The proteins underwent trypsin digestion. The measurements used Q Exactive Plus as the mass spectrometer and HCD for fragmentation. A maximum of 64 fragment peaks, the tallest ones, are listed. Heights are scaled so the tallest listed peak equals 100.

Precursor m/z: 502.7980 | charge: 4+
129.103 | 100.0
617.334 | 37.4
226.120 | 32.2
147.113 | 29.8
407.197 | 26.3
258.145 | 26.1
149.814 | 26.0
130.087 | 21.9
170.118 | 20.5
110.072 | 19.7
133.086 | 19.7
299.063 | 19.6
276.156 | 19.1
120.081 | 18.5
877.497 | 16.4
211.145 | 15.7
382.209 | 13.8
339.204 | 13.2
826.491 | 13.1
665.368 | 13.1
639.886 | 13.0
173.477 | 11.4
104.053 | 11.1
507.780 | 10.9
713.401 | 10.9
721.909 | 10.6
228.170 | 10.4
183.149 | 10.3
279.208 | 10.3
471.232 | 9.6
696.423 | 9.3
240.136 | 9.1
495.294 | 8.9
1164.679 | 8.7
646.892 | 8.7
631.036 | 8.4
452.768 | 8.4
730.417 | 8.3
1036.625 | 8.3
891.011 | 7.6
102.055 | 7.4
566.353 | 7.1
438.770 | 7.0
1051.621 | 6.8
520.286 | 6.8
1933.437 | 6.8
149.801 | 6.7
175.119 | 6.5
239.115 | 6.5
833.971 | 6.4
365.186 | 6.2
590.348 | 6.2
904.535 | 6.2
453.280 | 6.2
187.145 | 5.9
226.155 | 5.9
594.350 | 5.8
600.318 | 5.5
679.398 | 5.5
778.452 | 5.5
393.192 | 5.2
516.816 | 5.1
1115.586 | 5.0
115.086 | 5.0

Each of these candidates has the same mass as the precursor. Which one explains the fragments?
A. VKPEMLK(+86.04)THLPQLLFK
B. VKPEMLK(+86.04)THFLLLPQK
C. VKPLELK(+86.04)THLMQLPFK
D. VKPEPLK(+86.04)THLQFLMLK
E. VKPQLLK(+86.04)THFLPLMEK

Choice E (VKPQLLK(+86.04)THFLPLMEK). Matched b and y ions per candidate: 4 for A, 4 for B, 5 for C, 5 for D and 19 for E.

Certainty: highly likely
Peak labels:
  102.055 immonium E
  104.053 immonium M
  110.072 immonium H
  120.081 immonium F
  129.103 y1-H2O
  130.087 y1-NH3
  147.113 y1
  211.145 b2-NH3
  226.120 PQ internal
  226.155 KP internal
  228.170 b2
  239.115 TH internal
  258.145 y2-H2O
  276.156 y2
  339.204 PQL internal
  407.197 y3
  453.280 b4
  471.232 PLME internal
  507.780 y8 2+
  520.286 y4
  566.353 b9 2+
  594.350 y14 3+
  600.318 y5-NH3
  617.334 y5
  639.886 b10 2+
  665.368 y10 2+
  696.423 b11 2+
  713.401 y6-NH3
  721.909 y11 2+
  730.417 y6
  778.452 y12 2+
  833.971 y13-NH3 2+
  877.497 y7
  891.011 y14 2+
  1115.586 y9